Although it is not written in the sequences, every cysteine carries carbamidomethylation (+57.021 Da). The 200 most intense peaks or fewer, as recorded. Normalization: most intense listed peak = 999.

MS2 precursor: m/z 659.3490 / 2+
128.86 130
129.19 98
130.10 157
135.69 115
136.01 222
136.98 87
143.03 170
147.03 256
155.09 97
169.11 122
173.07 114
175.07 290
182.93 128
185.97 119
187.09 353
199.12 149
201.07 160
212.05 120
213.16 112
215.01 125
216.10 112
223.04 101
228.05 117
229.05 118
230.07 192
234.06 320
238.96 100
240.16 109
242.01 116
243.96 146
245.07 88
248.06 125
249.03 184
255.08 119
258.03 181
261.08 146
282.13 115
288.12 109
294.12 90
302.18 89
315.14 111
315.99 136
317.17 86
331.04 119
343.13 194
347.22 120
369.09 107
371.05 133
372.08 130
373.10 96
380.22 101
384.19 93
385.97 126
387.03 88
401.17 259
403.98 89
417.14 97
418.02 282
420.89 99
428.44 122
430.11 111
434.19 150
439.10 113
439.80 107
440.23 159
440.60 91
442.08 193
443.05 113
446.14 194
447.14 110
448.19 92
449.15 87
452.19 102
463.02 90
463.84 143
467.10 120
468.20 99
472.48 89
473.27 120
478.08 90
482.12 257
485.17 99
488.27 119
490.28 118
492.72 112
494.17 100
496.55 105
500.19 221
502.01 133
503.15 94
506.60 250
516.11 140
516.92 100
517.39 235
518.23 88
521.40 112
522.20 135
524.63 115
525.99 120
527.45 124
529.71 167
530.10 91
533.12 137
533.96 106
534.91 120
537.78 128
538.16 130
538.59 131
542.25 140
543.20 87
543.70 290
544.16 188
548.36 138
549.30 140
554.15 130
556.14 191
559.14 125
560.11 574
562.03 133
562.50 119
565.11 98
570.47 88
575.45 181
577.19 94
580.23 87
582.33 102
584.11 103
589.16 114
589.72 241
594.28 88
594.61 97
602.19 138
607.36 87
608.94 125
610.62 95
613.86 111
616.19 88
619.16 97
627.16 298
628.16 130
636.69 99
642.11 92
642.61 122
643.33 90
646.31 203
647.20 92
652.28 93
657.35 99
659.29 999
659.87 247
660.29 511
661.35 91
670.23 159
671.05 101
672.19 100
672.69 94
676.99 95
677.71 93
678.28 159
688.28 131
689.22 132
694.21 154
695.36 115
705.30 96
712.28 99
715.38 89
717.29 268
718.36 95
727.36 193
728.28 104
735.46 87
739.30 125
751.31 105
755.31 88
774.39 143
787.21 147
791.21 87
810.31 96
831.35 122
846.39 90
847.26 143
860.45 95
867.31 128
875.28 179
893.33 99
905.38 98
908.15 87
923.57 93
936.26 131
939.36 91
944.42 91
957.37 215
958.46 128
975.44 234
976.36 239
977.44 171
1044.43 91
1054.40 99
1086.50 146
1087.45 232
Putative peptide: ITQEEAEGLLSK
Confidence: 99%
Modifications: none
Share of listed intensity explained: 10%
Source protein: Threonyl-tRNA synthetase (Tery_1456, Q115S8)
Taxon: Trichodesmium erythraeum
Measured neutral mass: 1316.683 Da
Stretches of unproven order: I1-T2, G8-L9
Assignments: 147.03 [y1] | 187.09 [a2] | 215.01 [b2] | 234.06 [y2] | 315.14 [a3] | 343.13 [b3] | 347.22 [y3] | 517.39 [y5] | 518.23 [y5+i] | 646.31 [y6] | 647.20 [y6+i] | 717.29 [y7] | 718.36 [y7+i] | 846.39 [y8] | 975.44 [y9]

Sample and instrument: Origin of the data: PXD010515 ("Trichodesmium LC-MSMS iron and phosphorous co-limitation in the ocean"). This sample is of Trichodesmium erythraeum IMS101 origin. Sample conditions: strain: IMS101. The enzyme used for digestion was trypsin. Acquisition was done on Orbitrap Fusion. The fragment scans are low resolution (about ±0.5 m/z).